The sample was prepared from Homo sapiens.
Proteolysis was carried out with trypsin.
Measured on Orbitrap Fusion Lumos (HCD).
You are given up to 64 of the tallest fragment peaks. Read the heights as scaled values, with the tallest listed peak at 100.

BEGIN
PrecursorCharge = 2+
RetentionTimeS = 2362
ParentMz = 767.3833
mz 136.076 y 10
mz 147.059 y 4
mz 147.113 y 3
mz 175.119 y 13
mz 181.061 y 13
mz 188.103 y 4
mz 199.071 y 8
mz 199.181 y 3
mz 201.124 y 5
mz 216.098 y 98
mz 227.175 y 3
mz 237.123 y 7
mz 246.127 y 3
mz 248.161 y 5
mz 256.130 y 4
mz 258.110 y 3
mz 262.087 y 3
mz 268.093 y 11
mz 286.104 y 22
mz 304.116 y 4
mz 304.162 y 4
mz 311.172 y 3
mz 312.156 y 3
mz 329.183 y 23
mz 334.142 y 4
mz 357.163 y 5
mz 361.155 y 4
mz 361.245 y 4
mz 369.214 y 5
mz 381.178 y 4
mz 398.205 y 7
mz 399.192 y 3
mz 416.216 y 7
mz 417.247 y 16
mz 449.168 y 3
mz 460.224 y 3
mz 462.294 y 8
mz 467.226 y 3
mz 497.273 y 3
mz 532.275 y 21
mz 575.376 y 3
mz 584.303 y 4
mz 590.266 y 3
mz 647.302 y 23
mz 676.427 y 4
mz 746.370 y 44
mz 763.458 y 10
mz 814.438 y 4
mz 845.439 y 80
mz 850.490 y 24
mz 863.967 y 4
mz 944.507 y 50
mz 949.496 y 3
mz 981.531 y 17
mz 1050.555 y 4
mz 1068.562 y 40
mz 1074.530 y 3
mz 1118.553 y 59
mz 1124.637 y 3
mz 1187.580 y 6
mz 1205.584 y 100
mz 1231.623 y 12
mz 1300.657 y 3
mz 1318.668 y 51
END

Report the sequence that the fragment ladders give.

Precursor neutral mass is 1532.752 Da (m/z 767.3833, charge state 2+).

Here is the y series, read from the C-terminus and starting from water plus a proton (19.018):
y1 175.119: +156.101 = R
y2 304.162: +129.043 = E
y3 417.247: +113.085 = L/I
y4 532.275: +115.028 = D
y5 647.302: +115.027 = D
y6 746.370: +99.068 = V
y7 845.439: +99.069 = V
y8 944.507: +99.068 = V
y ion 1118.553: +174.046 = maybe S + S
y ion 1205.584: +87.031 = S
y ion 1318.668: +113.084 = L/I
From the final y ion to the whole peptide (MH+): 215.09 = a gap that fits N + T, or Q + S (order open)

Take a proton (1.007) as the start and read the b series from the N-terminus:
b2 216.098: +215.091 = a gap that fits N + T, or Q + S (order open)
b3 329.183: +113.085 = L/I
b4 416.216: +87.033 = S
b ion 590.266: +174.050 = maybe S + S

Result: <gap 215.091>LS<gap 174.050>VVVDDLER, incomplete where a mass is shown. L stands for leucine or isoleucine, which have the same mass.

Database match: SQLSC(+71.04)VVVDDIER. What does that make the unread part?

- SQ: calculated 215.091, observed 215.091
- C(+71.04): calculated 174.046, observed 174.050
Calculated mass 1532.750 Da; observed 1532.752 Da.

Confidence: strong
Fragment ions: 175.119 y1; 188.103 a2; 199.071 b2-NH3; 201.124 int LS; 216.098 b2; 262.087 int SC(+71.04); 304.162 y2; 311.172 b3-H2O; 312.156 b3-NH3; 329.183 b3; 361.155 int SC(+71.04)V; 398.205 b4-H2O; 399.192 b4-NH3; 416.216 b4; 417.247 y3; 460.224 int SC(+71.04)VV; 532.275 y4; 590.266 b5; 647.302 y5; 746.370 y6; 845.439 y7; 944.507 y8; 1118.553 y9; 1187.580 y10-H2O; 1205.584 y10; 1300.657 y11-H2O; 1318.668 y11